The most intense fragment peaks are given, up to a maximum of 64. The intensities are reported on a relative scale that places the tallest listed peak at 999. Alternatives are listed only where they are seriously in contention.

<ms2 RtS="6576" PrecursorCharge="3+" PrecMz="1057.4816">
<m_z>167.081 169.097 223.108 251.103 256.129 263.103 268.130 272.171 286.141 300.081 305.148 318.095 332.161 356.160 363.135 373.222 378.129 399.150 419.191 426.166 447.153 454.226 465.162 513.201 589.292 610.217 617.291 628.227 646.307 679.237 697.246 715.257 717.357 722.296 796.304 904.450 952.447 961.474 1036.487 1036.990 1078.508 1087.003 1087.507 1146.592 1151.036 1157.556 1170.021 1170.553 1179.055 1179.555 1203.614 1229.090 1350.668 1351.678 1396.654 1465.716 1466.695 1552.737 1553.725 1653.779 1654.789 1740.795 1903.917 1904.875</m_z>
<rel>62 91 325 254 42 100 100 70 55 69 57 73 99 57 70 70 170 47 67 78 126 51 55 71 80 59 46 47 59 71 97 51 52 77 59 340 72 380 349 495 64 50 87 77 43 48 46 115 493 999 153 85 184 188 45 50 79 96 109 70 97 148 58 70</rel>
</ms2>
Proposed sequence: SYFDDSVPSTPAYSTSDFGGKPFASE(+57.02)TPR
Certainty: favoured
Peak annotations:
| m/z | ion |
|---|---|
| 272.171 | y2+ |
| 373.222 | y3+ |
| 646.307 | y5+ |
| 717.357 | y6+ |
| 961.474 | y8+ |
| 1146.592 | y10+ |
| 1203.614 | y11+ |
| 1350.668 | y12+ |
| 1465.716 | y13+ |
| 1552.737 | y14+ |
| 1653.779 | y15+ |
| 1740.795 | y16+ |
| 1903.917 | y17+ |
| 952.447 | y17++ |
| 1036.487 | y19++ |
| 1087.003 | y20++ |
| 1179.055 | y22++ |
| 251.103 | b2+ |
| 513.201 | b4+ |
| 628.227 | b5+ |
| 715.257 | b6+ |
| 1078.508 | y20-NH3++ |
| 1170.553 | y22-NH3++ |
| 610.217 | b5-H2O+ |
| 697.246 | b6-H2O+ |
| 796.304 | b7-H2O+ |
| 223.108 | a2+ |
| 169.097 | internal PA |
| 263.103 | internal FD |
| 268.130 | internal PST-H2O |
| 286.141 | internal PST |
| 300.081 | internal DDS-H2O |
| 318.095 | internal DDS |
| 332.161 | internal PAY |
| 378.129 | internal FDD |
| 419.191 | internal PAYS |
| 426.166 | internal YFD |
| 465.162 | internal FDDS |
| 617.291 | internal PSTPAY |
| 1036.990 | y19++ iso1 |
| 1087.507 | y20++ iso1 |
| 1179.555 | y22++ iso1 |
| 1351.678 | y12+ iso1 |
| 1654.789 | y15+ iso1 |

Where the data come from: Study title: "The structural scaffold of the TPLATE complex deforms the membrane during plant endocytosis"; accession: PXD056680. The material is from Arabidopsis thaliana. Digestion enzyme: trypsin.